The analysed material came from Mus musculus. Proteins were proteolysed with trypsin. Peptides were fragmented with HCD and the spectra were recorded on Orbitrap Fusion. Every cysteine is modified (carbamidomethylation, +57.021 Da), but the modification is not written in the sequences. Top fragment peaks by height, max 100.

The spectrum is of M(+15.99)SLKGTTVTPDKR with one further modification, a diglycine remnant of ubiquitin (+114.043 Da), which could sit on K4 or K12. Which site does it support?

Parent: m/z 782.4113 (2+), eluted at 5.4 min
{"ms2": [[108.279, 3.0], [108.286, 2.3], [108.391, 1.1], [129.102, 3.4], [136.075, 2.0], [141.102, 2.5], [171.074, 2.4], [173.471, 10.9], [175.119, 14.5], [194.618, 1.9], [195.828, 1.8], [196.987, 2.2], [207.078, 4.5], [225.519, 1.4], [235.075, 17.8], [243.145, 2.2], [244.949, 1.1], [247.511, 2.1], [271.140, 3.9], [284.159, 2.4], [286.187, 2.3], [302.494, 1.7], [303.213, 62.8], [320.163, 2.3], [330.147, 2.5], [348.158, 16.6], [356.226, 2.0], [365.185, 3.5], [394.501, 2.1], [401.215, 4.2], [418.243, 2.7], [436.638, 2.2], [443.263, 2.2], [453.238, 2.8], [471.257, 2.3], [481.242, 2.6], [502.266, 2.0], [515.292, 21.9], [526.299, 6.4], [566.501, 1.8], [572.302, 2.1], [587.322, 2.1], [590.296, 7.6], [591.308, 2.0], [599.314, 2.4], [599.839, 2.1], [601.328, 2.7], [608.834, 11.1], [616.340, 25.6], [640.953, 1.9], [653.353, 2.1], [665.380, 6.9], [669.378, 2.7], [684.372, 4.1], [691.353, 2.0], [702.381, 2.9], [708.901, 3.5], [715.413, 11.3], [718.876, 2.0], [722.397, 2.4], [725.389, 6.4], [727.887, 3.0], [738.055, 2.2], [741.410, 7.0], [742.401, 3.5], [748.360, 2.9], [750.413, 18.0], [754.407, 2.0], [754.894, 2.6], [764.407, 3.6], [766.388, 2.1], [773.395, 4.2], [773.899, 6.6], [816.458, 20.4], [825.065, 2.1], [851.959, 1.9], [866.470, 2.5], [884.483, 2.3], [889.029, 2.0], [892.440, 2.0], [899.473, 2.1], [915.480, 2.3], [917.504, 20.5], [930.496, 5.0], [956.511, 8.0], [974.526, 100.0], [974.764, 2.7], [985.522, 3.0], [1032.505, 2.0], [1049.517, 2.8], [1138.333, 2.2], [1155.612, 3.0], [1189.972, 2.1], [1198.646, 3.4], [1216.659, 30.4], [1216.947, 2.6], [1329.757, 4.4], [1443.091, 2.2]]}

Judged by y2 at 303.213, y5 at 616.340 and y9 at 974.526, the fit is to K4 and not to K12. K4 bears the modification, and the peptide is M(+15.99)SLK(+114.04)GTTVTPDKR.

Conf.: 99%
Fragment annotation: y1 (175.12); a2 (207.08); b2 (235.08); b3-64 (284.16); y2-17 (286.19); y2 (303.21); a3 (320.16); b3-18 (330.15); b3 (348.16); y3-17 (401.22); y3 (418.24); int(SLK(+114.04)) (443.26); y4 (515.29); b4-64 (526.30); b4 (590.30); y5-17 (599.31); y10^2 (608.83); y5 (616.34); y11^2 (665.38); b6-64 (684.37); y12^2 (708.90); y6 (715.41); b6 (748.36); prec-64^2 (750.41); prec-17^2 (773.90); y7 (816.46); b8-64 (884.48); y8 (917.50); y9-18 (956.51); y9 (974.53); b9-17 (1032.51); b9 (1049.52); y10-18 (1198.65); y10 (1216.66); y11 (1329.76)